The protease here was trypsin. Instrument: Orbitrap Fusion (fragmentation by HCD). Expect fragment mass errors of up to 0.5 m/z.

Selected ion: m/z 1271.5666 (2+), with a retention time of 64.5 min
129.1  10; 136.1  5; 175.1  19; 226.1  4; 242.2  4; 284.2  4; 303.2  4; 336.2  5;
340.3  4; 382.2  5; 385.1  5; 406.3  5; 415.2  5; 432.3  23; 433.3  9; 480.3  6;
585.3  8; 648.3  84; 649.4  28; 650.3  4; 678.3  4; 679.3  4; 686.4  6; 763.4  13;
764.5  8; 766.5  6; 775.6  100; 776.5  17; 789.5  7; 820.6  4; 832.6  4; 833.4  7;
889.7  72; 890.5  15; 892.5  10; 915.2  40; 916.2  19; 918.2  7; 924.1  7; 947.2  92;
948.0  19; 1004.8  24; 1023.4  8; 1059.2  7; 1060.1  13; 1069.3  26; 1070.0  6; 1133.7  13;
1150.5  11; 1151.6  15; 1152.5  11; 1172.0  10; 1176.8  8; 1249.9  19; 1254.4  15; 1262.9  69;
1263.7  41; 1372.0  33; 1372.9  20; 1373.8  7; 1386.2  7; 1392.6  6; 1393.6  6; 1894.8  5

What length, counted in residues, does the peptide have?
21 residues.

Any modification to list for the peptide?
The answer is no.

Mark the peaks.
* 775.6 = y13++
* 947.2 = y16++
* 648.3 = y6
* 889.7 = y15++
* 1262.9 = parent-H2O++
* 649.4 = y6 isotope
* 1069.3 = y18++
* 1004.8 = y17++
* 432.3 = y4
* 948.0 = b15++
* 175.1 = y1
* 1151.6 = y10
* 763.4 = y7
* 1133.7 = y19++
* 1060.1 = y18-H2O++
* 1152.5 = y10 isotope
* 892.5 = y8
* 433.3 = y4 isotope
* 764.5 = y7 isotope
* 1023.4 = y9
* 766.5 = y13-H2O++
* 415.2 = y4-NH3
* 1894.8 = b15
* 136.1 = immonium Y
* 406.3 = b3
* 650.3 = b5

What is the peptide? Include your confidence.
LYEEDDLDRLEQMEDSEGTVR
Match confidence: 99%
Alternatives: none

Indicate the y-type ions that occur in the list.
y1, y4, y6, y7, y8, y9, y10, y13, y15, y16, y17, y18 and y19.

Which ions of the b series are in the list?
b3, b5 and b15.

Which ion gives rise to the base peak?
The peak at m/z 775.6 is assigned to y13++, which represents the last 13 residues (RLEQMEDSEGTVR), charge 2+.

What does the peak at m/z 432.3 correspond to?
Ion y4 is the peak at m/z 432.3: the last 4 residues (GTVR), charge 1+.